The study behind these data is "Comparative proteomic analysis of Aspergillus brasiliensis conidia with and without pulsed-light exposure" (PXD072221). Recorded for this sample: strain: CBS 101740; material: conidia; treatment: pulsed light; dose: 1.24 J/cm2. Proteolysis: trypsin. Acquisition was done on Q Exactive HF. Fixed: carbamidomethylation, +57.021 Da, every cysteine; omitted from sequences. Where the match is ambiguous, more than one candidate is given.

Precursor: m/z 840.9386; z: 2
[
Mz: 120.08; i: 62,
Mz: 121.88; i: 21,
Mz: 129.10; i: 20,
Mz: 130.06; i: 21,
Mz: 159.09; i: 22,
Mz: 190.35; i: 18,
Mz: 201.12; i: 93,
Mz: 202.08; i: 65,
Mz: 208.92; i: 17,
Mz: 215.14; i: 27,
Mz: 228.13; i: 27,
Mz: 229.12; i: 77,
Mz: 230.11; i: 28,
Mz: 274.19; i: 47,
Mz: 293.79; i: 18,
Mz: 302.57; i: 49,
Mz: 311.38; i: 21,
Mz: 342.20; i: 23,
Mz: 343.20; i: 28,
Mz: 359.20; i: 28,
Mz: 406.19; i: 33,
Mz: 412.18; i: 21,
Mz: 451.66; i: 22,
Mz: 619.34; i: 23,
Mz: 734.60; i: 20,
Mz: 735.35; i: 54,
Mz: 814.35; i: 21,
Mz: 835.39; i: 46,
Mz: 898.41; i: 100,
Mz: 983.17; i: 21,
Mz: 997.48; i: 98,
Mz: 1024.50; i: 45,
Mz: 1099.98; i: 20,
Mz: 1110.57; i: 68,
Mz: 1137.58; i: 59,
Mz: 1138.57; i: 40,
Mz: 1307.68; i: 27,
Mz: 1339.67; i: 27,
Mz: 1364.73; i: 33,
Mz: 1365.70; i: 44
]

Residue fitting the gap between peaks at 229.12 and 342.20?
A difference of 113.08 is observed; it matches leucine or isoleucine (L/I), residue mass 113.08.

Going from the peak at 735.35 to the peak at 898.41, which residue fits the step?
Subtraction gives 163.06, which matches the residue mass of tyrosine (Y) (163.06).

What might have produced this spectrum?
DIITQIVYSEISGDK - confident

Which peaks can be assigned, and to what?
406.19 y4+
735.35 y7+
898.41 y8+
997.48 y9+
1110.57 y10+
1339.67 y12+
229.12 b2+
342.20 b3+
129.10 y1-H2O+
201.12 a2+
343.20 internal-ITQ